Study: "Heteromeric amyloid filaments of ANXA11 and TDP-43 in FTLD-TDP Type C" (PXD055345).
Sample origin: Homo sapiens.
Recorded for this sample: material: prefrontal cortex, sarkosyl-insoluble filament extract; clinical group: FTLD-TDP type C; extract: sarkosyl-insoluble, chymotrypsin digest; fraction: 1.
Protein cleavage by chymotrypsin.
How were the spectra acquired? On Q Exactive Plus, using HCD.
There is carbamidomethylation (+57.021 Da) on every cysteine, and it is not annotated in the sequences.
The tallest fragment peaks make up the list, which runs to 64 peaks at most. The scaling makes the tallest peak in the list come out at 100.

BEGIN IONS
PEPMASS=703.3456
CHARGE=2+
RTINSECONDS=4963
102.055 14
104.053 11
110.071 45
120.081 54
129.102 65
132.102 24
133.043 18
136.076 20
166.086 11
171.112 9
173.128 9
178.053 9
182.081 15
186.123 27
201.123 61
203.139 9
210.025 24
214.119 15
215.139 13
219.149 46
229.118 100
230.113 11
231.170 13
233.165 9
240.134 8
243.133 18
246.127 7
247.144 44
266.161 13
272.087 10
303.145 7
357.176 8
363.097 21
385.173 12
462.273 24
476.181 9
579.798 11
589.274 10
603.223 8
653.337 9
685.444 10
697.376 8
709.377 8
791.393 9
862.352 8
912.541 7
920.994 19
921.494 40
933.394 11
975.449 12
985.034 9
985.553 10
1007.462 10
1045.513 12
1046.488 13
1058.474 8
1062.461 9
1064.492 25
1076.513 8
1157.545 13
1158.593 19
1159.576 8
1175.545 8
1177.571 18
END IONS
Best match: VELGSEDDVKMAL
Certainty: 99%
Modifications: none | Molecular formula: C59H100N14O23S | Calculated mass: 1404.6806 Da | Mass error: -2.8 ppm | Share of listed intensity explained: 28% | Backbone bonds with an ion: 7 of 12 | From protein: Heterogeneous nuclear ribonucleoprotein F (HNRNPF, P52597) | Position in protein: 59-71 | Neutral mass: 1404.677 Da | Order not fixed by the main ion series: V1-E2, S5-E6, D7-V9, K10-M11
Fragment matches:
| m/z | ion |
|---|---|
| 102.06 | immonium E |
| 104.05 | immonium M |
| 132.10 | y(1) |
| 201.12 | a(2) |
| 203.14 | y(2) |
| 229.12 | b(2) |
| 462.27 | y(4) |
| 791.39 | y(7) |
| 1007.46 | y(9) |
| 1046.49 | y(10)-H2O |
| 1064.49 | y(10) |
| 1159.58 | y(11)-H2O |
| 1177.57 | y(11) |